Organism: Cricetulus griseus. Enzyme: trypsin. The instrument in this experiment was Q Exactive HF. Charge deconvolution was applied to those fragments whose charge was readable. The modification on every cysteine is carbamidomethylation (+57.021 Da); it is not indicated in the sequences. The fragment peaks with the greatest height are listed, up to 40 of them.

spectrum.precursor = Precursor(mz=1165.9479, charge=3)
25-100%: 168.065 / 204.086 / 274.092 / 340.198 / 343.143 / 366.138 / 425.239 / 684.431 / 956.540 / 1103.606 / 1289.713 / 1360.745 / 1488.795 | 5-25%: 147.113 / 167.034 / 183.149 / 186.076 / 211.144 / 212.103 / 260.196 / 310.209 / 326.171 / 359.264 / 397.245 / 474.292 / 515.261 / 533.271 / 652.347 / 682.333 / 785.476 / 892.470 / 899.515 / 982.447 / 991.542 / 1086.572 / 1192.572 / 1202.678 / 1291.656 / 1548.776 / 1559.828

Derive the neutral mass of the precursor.
By the relation M = (m/z − 1.00728) × 3, M is 3494.822 Da.

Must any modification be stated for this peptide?
The answer is no.

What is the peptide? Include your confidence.
GENPNKPMNPLVTGVFGAIAGAASVFGNTPLDVIK, probability 0.99

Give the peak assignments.
- 1103.606: y10
- 684.431: y6
- 956.540: y9
- 1488.795: y15
- 1289.713: y12
- 340.198: int. PNK
- 1360.745: y13
- 343.143: int. PMN
- 425.239: int. PLDV
- 1291.656: b12
- 652.347: int. PMNPLV
- 260.196: y2
- 682.333: int. PNKPMN
- 785.476: y7
- 326.171: int. PLD
- 1202.678: y11
- 474.292: y4
- 982.447: b9
- 211.144: int. PL
- 899.515: y8
- 183.149: int. PL-CO
- 147.113: y1
- 1192.572: b11
- 212.103: int. NP
- 359.264: y3
- 892.470: y19-NH3++
- 1559.828: y16
- 1086.572: y10-NH3
- 1548.776: b15

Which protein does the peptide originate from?
Tricarboxylate transport protein, mitochondrial (Slc25a1, A0A8C2N1N5), residues 211 to 245; the same sequence is also encoded elsewhere (other genes: 2).